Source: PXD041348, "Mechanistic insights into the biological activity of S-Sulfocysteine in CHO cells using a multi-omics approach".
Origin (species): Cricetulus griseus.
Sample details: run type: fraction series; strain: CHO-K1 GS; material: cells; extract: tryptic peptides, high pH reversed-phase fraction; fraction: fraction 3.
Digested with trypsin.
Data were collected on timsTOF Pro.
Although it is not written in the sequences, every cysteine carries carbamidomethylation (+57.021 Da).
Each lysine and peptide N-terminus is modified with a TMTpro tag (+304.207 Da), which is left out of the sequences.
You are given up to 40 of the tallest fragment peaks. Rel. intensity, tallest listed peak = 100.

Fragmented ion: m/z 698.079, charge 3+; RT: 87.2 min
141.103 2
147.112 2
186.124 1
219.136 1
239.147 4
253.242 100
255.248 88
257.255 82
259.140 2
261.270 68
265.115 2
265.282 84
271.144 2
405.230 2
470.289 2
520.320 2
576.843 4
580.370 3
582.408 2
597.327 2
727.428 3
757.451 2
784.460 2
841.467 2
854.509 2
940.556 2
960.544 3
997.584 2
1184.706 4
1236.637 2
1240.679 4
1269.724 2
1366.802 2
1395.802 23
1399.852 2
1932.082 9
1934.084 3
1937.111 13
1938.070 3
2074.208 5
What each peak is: {"580.370": "y(2) +EK", "727.428": "y(3) +F", "841.467": "y(4) +N", "940.556": "y(5) +V", "470.289": "b(3)++ +SKD", "576.843": "b(5)++ +VN"}
Assignment: SKDVNVNFEK, probability 0.80 / something else, probability 0.20
Precursor neutral mass: 2091.215 Da